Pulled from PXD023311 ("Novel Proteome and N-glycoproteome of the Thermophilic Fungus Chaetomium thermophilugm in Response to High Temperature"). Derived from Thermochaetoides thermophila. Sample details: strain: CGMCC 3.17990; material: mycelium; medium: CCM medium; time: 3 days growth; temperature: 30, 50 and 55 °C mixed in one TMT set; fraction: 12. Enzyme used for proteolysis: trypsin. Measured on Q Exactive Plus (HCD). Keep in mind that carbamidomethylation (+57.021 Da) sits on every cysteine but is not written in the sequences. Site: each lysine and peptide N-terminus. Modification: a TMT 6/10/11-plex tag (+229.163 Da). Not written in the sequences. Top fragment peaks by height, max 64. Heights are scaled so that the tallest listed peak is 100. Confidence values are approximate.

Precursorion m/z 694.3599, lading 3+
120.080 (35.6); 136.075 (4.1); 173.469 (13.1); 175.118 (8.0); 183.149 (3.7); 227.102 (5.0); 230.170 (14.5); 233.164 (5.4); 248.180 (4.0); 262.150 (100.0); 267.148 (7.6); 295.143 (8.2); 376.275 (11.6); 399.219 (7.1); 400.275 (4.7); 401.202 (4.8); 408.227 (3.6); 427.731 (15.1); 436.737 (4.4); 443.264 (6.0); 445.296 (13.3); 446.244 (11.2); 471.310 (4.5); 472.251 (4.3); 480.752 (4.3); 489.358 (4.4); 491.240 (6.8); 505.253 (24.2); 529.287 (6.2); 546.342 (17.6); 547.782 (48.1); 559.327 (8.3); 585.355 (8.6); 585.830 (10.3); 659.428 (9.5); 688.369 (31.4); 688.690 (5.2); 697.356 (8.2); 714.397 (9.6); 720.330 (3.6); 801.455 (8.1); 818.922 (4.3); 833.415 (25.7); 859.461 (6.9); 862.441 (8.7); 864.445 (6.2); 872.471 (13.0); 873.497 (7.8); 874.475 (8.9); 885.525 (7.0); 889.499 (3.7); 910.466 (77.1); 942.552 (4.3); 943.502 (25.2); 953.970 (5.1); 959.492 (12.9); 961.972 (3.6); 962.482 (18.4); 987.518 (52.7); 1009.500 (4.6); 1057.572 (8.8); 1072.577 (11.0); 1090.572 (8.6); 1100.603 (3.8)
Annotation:
- 175.12: y1 +R
- 262.15: y2 +S
- 862.44: y7
- 959.49: y8 +P
- 1072.58: y9 +L
- 697.36: y12^2+ +IAD[Cation:Na]
- 446.24: b2 +SE
- 559.33: b3 +I
- 688.37: b4 +E
- 801.46: b5 +I
- 1009.50: b7 +AD[Cation:Na]
- 688.69: precursor-17^3+
- 120.08: imm. F
- 230.17: intact tag
Proposed peptide: SEIEIADLPPLFQDSR with a sodium ion in place of a proton (+21.982 Da); the site is not settled
Conf.: probable, 90%
Organism: Chaetomium thermophilum
Neutral mass: 2080.058 Da